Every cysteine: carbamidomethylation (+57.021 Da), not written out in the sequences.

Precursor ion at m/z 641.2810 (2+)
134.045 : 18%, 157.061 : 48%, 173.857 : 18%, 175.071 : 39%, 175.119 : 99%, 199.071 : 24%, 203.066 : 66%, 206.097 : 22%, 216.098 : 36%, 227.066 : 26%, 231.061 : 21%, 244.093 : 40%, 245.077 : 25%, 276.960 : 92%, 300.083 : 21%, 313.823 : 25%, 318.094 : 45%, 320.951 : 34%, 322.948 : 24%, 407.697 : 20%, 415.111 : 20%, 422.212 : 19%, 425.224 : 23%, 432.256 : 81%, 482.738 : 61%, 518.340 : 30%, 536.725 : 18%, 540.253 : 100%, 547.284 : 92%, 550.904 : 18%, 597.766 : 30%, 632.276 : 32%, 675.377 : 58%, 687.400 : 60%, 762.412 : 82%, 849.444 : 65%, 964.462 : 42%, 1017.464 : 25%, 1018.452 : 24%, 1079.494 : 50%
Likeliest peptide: SDDDSSKDGTVR
Estimated confidence: 99%
Mods: none
Molecular formula: C48H80N16O25
Monoisotopic mass: 1280.5481 Da
Backbone bonds with an ion: 9 of 11
From protein: Neurofilament protein (NF220, Q25388)
Location: 477-488
Precursor neutral mass: 1280.547 Da
Cleavage: one end was not made by the enzyme
Order not shown by the fragments: G9-V11
Peak labels: 175.119 -> y1 | 432.256 -> y4 | 547.284 -> y5 | 675.377 -> y6 | 762.412 -> y7 | 849.444 -> y8 | 425.224 -> y8++ | 964.462 -> y9 | 482.738 -> y9++ | 1079.494 -> y10 | 540.253 -> y10++ | 597.766 -> y11++ | 203.066 -> b2 | 318.094 -> b3 | 300.083 -> b3-H2O | 415.111 -> b4-H2O | 175.071 -> a2 | 632.276 -> p-H2O++ | 231.061 -> int DD

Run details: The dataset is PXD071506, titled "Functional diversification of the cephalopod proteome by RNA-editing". Species in the dataset: Homo sapiens and Doryteuthis pealeii. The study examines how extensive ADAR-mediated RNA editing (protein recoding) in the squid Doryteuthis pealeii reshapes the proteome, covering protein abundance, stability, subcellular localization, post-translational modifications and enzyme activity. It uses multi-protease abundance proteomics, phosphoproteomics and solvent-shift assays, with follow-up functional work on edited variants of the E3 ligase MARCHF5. Proteolytic enzyme: trypsin. Peptides were fragmented with HCD and the spectra were recorded on Orbitrap Exploris 480.